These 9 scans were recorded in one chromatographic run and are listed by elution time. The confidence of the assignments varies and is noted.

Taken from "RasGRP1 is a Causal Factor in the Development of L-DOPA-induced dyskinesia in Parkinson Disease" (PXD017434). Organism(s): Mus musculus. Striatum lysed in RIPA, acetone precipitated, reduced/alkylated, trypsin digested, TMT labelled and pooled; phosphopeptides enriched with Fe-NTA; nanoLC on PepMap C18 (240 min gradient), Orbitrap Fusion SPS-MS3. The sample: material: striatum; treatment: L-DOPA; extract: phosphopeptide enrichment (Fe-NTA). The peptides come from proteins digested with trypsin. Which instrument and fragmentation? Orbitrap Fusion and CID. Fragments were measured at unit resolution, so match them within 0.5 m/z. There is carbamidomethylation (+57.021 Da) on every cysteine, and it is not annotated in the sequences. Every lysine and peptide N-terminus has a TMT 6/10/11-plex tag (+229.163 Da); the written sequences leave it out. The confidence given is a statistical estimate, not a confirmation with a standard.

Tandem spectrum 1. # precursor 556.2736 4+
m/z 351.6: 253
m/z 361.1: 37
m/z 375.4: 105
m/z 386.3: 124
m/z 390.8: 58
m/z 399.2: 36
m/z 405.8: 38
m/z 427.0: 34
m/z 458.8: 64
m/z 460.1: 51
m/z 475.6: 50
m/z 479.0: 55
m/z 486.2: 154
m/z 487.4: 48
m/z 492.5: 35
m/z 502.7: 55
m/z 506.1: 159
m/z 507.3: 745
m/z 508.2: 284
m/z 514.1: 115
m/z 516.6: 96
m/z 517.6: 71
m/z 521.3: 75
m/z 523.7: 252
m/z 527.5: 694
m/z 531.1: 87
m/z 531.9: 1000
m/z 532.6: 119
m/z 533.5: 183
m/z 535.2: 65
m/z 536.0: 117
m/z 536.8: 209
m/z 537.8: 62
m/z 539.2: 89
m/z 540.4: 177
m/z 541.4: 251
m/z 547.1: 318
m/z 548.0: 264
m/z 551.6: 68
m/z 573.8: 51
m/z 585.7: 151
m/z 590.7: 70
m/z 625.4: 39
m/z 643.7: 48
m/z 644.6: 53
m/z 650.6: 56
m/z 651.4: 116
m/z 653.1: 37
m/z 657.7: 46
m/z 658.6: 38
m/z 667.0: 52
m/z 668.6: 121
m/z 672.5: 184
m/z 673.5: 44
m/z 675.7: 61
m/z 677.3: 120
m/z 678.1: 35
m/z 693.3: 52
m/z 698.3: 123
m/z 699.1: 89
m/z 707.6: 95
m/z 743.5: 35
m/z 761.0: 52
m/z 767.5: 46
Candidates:
  KDSQNSS(ph)QHSVSSHR [long shot, 30%]
  KDSQNSSQHS(ph)VSSHR [long shot, 25%]
  KDS(ph)QNSSQHSVSSHR [long shot, 20%]
  KDSQNS(ph)SQHSVSSHR [long shot, 15%]
Peak identities (top candidate): 486.2 y4, 672.5 y6, 516.6 b5(2+), 707.6 b8(2+), 668.6 y12-98(2+), 531.9 precursor-98(4+), 673.5 y6 iso1

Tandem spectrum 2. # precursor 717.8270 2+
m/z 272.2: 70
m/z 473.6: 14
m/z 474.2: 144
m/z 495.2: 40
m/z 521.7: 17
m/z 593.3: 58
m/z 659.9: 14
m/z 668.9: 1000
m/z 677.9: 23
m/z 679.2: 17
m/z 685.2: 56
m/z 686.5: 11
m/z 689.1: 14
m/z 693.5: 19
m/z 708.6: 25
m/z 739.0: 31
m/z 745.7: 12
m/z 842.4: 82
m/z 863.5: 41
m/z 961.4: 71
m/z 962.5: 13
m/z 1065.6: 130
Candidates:
  EDPAAEPGS(ph)PR [very likely, 90%]
Modified residues: phosphorylation on S9
Mass error: +0.3 ppm
Intensity explained: 87%
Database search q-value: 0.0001
Residues the ladder does not order: E1-D2, P3-E6, P7-S9, P10-R11
Peak identities: 272.2 y2, 593.3 y5, 961.4 y9, 474.2 b2, 842.4 b6, 495.2 y5-98, 863.5 y9-98, 1065.6 b9-98, 668.9 precursor-98(2+), 962.5 y9 iso1

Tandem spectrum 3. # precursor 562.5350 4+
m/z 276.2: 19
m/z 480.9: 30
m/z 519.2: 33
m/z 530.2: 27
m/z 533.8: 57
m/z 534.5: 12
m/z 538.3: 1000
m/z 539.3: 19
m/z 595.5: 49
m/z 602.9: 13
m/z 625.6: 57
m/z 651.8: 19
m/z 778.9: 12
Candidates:
  SKEEQELHDIHS(ph)TR [likely, 80%]
  SKEEQELHDIHST(ph)R [long shot, 10%]
Peak identities (top candidate): 276.2 y2, 530.2 y8(2+), 625.6 b12-98(3+), 538.3 precursor-98(4+)

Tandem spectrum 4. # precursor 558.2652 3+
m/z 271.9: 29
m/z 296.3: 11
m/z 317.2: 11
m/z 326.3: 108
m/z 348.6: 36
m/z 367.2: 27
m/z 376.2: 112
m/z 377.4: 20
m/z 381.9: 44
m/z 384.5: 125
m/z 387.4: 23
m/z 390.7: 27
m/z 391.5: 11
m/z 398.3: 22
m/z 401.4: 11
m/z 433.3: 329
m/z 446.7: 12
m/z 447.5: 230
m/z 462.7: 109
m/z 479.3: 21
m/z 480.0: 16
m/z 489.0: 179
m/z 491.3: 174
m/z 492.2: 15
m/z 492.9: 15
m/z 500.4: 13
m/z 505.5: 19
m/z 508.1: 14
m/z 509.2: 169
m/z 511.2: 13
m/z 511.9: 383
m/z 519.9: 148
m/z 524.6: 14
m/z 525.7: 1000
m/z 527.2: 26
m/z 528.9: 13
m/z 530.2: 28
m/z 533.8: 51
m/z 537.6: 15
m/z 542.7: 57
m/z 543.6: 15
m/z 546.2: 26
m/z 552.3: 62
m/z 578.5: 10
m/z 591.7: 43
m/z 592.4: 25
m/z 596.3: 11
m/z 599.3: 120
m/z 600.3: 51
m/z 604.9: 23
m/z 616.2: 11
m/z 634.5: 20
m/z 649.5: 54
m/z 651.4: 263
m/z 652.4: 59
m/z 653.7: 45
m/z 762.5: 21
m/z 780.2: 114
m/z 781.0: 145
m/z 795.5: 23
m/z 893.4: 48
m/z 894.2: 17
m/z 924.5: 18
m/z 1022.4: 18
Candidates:
  HYS(ph)PVECDK [near certain, 99%]
Modified residues: phosphorylation on S3
Mass error: +0.2 ppm
Intensity explained: 68%
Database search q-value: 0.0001
Residues the ladder does not order: P4-V5
Peak identities: 376.2 y1, 491.3 y2, 651.4 y3, 326.3 y3(2+), 780.2 y4, 390.7 y4(2+), 489.0 y6(2+), 653.7 y8(2+), 367.2 b1, 530.2 b2, 893.4 b5, 447.5 b5(2+), 1022.4 b6, 511.9 b6(2+), 591.7 b7(2+), 604.9 y8-98(2+), 599.3 b3-98, 348.6 b4-98(2+), 795.5 b5-98, 398.3 b5-98(2+), 924.5 b6-98, 462.7 b6-98(2+), 542.7 b7-98(2+), 525.7 precursor-98(3+), 552.3 precursor-18(3+), 492.2 y2 iso1, 652.4 y3 iso1, 894.2 b5 iso1

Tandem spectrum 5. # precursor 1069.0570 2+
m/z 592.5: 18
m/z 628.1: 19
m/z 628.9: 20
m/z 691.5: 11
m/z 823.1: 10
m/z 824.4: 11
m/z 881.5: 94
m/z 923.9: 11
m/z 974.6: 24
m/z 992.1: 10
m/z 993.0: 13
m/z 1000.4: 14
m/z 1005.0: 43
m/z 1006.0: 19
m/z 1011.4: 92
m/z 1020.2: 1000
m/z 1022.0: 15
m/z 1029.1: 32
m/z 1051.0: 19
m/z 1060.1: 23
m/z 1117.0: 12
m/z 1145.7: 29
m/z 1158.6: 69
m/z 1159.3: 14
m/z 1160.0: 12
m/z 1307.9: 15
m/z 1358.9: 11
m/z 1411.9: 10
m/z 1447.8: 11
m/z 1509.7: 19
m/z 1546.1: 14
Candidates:
  AGGGRPSS(ph)PSPSVVSEK [likely, 70%]
  AGGGRPS(ph)SPSPSVVSEK [long shot, 15%]
  something else [long shot, 15%]
Peak identities (top candidate): 974.6 y7, 1158.6 y9, 1145.7 b10-18, 1447.8 b14-98, 1020.2 precursor-98(2+), 1060.1 precursor-18(2+)

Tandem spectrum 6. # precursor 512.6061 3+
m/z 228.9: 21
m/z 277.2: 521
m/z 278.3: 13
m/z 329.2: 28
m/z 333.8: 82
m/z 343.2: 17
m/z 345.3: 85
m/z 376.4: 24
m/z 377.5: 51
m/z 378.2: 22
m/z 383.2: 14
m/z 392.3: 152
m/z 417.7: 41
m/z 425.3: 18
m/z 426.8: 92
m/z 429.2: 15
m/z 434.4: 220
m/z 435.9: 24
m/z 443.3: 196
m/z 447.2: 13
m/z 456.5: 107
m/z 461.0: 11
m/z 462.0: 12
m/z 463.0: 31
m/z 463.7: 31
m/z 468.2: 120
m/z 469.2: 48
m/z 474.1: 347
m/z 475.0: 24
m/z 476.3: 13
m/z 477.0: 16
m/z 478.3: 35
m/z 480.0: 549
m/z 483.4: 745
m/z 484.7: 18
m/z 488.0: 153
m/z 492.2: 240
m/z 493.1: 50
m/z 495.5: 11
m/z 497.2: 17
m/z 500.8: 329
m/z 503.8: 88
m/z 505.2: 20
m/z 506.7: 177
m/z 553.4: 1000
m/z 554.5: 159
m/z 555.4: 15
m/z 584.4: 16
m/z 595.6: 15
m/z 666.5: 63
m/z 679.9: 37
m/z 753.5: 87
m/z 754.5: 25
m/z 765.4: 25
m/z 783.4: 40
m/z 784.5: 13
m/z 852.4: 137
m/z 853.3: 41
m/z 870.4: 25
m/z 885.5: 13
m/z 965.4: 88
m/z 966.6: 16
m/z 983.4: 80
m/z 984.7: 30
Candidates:
  TSS(ph)PTSLPPLAR [likely, 80%]
  TS(ph)SPTSLPPLAR [long shot, 15%]
Peak identities (top candidate): 456.5 y4, 553.4 y5, 277.2 y5(2+), 666.5 y6, 333.8 y6(2+), 753.5 y7, 377.5 y7(2+), 783.4 b5, 392.3 b5(2+), 870.4 b6, 435.9 b6(2+), 983.4 b7, 765.4 b5-18, 852.4 b6-18, 426.8 b6-18(2+), 885.5 b7-98, 965.4 b7-18, 443.3 b7-98(2+), 483.4 b7-18(2+), 492.2 b7(2+) or b8-98(2+), 480.0 precursor-98(3+), 506.7 precursor-18(3+), 554.5 y5 iso1, 754.5 y7 iso1, 784.5 b5 iso1, 853.3 b6-18 iso1

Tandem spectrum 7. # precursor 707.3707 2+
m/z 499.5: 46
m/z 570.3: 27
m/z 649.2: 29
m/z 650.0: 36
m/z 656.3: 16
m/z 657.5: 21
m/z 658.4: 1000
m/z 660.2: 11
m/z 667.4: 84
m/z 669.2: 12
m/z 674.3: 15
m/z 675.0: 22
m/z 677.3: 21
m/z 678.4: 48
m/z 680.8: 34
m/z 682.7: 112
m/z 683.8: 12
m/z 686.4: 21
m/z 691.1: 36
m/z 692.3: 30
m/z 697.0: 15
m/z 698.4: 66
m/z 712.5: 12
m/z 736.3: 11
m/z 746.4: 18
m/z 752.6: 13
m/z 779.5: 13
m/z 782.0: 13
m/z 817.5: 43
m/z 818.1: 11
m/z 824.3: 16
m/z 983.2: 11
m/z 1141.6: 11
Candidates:
  SIS(ph)APVIFDR [toss-up, 55%]
  S(ph)ISAPVIFDR [long shot, 30%]
Peak identities (top candidate): 649.2 y5, 817.5 y7, 499.5 b3-98, 570.3 b4-98, 667.4 b5-98, 1141.6 b9-98, 658.4 precursor-98(2+), 698.4 precursor-18(2+)

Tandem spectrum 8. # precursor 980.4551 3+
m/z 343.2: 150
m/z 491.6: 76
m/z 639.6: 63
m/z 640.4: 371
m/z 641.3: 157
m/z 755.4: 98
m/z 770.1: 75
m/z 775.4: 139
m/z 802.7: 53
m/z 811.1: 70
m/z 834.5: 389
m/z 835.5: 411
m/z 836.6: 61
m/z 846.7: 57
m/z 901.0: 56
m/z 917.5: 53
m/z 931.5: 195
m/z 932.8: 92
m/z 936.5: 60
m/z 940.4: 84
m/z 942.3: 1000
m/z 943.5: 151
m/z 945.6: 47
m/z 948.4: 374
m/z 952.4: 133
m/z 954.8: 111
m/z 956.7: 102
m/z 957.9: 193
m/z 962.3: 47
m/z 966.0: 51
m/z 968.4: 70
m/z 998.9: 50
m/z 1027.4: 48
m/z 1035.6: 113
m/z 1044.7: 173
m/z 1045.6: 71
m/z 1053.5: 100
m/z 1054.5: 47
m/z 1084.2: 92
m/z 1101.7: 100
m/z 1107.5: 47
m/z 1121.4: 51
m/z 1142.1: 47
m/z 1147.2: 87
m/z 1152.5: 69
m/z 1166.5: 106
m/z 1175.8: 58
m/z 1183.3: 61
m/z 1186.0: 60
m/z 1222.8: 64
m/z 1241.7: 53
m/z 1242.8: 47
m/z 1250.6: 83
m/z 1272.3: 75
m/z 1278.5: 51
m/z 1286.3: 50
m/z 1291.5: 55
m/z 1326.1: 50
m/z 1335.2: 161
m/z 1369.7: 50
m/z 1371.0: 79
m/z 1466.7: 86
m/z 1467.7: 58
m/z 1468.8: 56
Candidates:
  GAIYSIPISEDGGGGSST(ph)PEDPAEAPR [toss-up, 50%]
  GAIYSIPIS(ph)EDGGGGSSTPEDPAEAPR [long shot, 15%]
  GAIYSIPISEDGGGGS(ph)STPEDPAEAPR [long shot, 15%]
  GAIYSIPISEDGGGGSS(ph)TPEDPAEAPR [long shot, 10%]
Peak identities (top candidate): 343.2 y3, 640.4 y6, 755.4 y7, 1053.5 y21(2+), 1291.5 y25(2+), 834.5 b6, 931.5 b7, 1044.7 b8, 802.7 b15(2+), 1466.7 y16-98, 1084.2 b20-18(2+), 1101.7 b21-98(2+), 641.3 y6 iso1, 1045.6 b8 iso1, 1467.7 y16-98 iso1

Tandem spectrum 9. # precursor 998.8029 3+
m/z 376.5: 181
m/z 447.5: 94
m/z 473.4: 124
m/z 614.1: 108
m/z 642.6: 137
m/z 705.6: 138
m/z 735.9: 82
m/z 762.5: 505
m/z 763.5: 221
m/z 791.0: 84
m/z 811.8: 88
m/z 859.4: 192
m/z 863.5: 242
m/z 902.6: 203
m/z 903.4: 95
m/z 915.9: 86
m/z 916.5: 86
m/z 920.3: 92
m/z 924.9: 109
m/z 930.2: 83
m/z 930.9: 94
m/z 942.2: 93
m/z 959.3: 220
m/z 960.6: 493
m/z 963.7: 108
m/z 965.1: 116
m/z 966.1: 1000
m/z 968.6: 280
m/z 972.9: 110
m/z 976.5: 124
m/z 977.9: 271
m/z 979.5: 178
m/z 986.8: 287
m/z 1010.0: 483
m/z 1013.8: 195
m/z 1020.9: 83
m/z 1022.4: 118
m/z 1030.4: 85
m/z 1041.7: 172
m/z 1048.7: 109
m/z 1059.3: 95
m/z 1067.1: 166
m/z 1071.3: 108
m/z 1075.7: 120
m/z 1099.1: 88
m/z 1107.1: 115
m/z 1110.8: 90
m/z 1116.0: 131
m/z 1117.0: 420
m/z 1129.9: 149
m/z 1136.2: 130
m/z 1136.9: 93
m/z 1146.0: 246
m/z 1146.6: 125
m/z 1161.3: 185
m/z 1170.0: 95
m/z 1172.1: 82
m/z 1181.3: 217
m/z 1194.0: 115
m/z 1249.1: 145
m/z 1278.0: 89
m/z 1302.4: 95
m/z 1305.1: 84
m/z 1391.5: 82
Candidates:
  YVEDTDGSS(ph)PEDLMAVLTGAEEK [likely, 75%]
  YVEDTDGS(ph)SPEDLMAVLTGAEEK [long shot, 20%]
Peak identities (top candidate): 376.5 y1, 705.6 y4, 762.5 y5, 863.5 y6, 976.5 y7, 1075.7 y8, 1146.6 y9, 1278.0 y10, 1022.4 y17(2+), 859.4 b13(2+), 924.9 b14(2+), 960.6 b15(2+), 1010.0 b16(2+), 1117.0 b18(2+), 1146.0 b19(2+), 1181.3 b20(2+), 966.1 precursor-98(3+), 763.5 y5 iso1